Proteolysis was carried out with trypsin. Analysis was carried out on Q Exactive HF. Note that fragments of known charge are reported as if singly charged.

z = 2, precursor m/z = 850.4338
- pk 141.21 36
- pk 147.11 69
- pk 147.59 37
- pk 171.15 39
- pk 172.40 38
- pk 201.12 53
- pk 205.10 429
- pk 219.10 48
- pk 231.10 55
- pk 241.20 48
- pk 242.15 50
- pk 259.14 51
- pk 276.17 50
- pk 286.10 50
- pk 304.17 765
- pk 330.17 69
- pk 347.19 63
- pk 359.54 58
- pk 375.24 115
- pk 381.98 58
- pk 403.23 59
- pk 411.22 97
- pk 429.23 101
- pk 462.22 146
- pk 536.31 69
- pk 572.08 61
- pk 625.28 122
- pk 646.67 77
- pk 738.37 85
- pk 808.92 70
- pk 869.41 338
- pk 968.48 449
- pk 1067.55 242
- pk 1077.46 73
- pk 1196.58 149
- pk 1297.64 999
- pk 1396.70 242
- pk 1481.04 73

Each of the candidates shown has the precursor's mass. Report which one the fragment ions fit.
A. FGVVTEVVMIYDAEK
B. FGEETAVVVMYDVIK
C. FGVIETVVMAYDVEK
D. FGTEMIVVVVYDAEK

A fits best.

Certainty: secure
Matched peaks: 1297.64 is y11, 304.17 is b3, 968.48 is y8, 205.10 is b2, 869.41 is y7, 1067.55 is y9, 1396.70 is y12, 1196.58 is y10, 462.22 is y4, 625.28 is y5, 375.24 is a4, 429.23 is VVTE internal, 738.37 is y6, 330.17 is y3-NH3, 147.11 is y1, 347.19 is y3, 403.23 is b4, 231.10 is TE internal, 201.12 is VT internal, 276.17 is a3